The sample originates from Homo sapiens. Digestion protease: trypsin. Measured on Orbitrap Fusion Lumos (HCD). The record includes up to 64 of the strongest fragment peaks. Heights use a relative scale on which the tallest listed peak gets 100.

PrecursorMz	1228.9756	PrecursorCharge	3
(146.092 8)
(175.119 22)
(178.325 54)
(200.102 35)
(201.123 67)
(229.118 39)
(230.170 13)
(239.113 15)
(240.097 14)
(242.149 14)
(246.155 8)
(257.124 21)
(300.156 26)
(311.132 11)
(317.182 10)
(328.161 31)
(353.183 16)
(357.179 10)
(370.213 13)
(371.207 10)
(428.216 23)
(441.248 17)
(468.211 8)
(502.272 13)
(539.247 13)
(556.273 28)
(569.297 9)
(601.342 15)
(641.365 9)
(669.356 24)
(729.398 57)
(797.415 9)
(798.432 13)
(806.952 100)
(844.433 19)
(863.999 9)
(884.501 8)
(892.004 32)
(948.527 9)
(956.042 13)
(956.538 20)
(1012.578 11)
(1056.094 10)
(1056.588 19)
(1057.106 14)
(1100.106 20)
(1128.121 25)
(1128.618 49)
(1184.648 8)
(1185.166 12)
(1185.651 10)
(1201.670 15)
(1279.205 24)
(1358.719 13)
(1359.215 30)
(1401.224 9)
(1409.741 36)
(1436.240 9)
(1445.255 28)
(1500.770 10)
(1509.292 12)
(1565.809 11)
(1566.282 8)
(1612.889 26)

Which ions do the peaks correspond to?
175.119 -> y1; 246.155 -> y2; 502.272 -> y4; 601.342 -> y5; 729.398 -> y6; 844.433 -> y7; 1201.670 -> y8; 1612.889 -> y12; 806.952 -> y12^2; 892.004 -> y14^2; 956.042 -> y15^2; 1012.578 -> y16^2; 1056.094 -> y17^2; 1128.121 -> y19^2; 1184.648 -> y20^2; 1358.719 -> y23^2; 229.118 -> b2; 300.156 -> b3; 428.216 -> b4; 556.273 -> b5; 669.356 -> b6; 797.415 -> b7; 798.432 -> y12-NH3^2; 1436.240 -> y25-NH3^2; 539.247 -> b5-NH3; 201.123 -> a2; 641.365 -> a6; 200.102 -> internal AQ; 242.149 -> internal QL; 257.124 -> internal QQ; 328.161 -> internal AQQ; 441.248 -> internal IAQQ; 884.501 -> internal PTNVK(+229.16)D; 230.170 -> tag ion; 956.538 -> y15^2 isotope; 1056.588 -> y17^2 isotope; 1128.618 -> y19^2 isotope; 1359.215 -> y23^2 isotope

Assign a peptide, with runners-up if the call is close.
  DIAQQLQATC(+57.02)TSLGSSIQGLPTNVK(+229.16)DQVQQAR, 0.99

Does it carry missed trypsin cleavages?
The sequence shows 1: after K25.

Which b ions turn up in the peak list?
b2, b3, b4, b5, b6 and b7.

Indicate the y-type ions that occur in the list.
y1, y2, y4, y5, y6, y7, y8, y12, y14, y15, y16, y17, y19, y20 and y23.